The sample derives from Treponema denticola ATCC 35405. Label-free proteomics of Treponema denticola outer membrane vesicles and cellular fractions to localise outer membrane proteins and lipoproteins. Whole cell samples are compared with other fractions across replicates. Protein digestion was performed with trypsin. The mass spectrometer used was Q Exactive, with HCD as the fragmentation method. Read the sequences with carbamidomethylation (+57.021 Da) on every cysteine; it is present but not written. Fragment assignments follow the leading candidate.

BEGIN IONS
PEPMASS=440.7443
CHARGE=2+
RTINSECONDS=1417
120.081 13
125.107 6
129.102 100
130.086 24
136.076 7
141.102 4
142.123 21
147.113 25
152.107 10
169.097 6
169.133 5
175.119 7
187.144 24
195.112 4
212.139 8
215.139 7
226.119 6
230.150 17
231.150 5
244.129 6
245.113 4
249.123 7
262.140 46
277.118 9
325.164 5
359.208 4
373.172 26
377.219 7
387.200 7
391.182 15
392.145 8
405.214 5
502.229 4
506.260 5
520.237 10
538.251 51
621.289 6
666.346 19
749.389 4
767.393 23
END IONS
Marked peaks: 147.113 is y1+; 262.140 is y2+; 391.182 is y3+; 538.251 is y4+; 666.346 is y5+; 767.393 is y6+; 215.139 is b2+; 129.102 is y1-H2O+; 130.086 is y1-NH3+; 244.129 is y2-H2O+; 245.113 is y2-NH3+; 373.172 is y3-H2O+; 520.237 is y4-H2O+; 325.164 is y5-NH3++; 749.389 is y6-H2O+; 187.144 is a2+; 212.139 is int. TK-H2O; 230.150 is int. TK; 249.123 is int. FE-CO; 277.118 is int. FE; 359.208 is int. TKF-H2O; 377.219 is int. TKF; 387.200 is int. KFE-H2O; 392.145 is int. FED; 405.214 is int. KFE; 506.260 is int. TKFE; 120.081 is immonium F
Leading candidate: LTKFEDK
Assignment confidence: 99%
Formula: C40H65N9O13 | Monoisotopic mass: 879.4702 Da | Mass error: +4.4 ppm | Bond coverage: 6 of 6 | From protein: Outer membrane protein beta-barrel domain-containing protein (TDE_2508, Q73JV3) | Location: 200-206 | Measured neutral mass: 879.474 Da | Order taken from the database: none